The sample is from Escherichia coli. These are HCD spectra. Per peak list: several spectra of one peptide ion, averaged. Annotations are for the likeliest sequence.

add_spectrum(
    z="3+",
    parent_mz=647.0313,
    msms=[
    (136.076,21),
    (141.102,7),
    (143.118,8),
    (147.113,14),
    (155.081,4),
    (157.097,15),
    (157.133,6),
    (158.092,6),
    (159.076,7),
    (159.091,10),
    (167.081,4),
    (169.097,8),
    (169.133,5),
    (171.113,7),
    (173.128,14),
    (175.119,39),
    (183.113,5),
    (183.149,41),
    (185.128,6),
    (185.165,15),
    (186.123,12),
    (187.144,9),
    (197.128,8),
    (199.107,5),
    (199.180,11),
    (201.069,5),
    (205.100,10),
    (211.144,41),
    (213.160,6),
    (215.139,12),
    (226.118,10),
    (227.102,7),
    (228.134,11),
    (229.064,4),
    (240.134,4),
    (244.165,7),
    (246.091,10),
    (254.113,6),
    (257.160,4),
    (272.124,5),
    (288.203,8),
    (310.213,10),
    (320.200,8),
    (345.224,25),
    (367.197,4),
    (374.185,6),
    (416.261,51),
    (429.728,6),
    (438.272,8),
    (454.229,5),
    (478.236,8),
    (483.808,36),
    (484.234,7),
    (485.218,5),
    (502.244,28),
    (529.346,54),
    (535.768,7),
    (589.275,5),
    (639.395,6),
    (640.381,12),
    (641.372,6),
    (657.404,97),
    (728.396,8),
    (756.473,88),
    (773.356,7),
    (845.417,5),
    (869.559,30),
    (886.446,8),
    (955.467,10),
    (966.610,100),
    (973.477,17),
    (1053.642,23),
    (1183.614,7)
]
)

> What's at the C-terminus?
The residue is arginine (R).

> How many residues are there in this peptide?
18 amino acid residues.

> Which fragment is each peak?
143.118 internal GI-CO; 157.133 internal LA-CO; 158.092 y1-NH3; 171.113 internal GI; 175.119 y1; 183.149 internal PL-CO; 185.128 internal LA; 185.165 internal LV-CO; 211.144 internal PL; 213.160 internal LV; 226.118 internal QP; 228.134 internal VQ; 229.064 b2-NH3; 246.091 b2; 254.113 internal PSS-H2O; 257.160 internal KQ; 272.124 internal PSS; 288.203 y2; 310.213 internal PLV; 345.224 y3; 374.185 b3; 416.261 y4; 438.272 internal PLVQ; 478.236 b9-H2O++; 483.808 y9++; 484.234 b4-H2O; 485.218 b4-NH3; 502.244 b4; 529.346 y5; 535.768 b10++; 640.381 y6-NH3; 657.404 y6; 756.473 y7; 773.356 b7; 869.559 y8; 886.446 b8; 955.467 b9-H2O; 966.610 y9; 973.477 b9; 1053.642 y10; 1183.614 b11

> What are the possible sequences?
MNKQPSSLSPLVQLAGIR (high)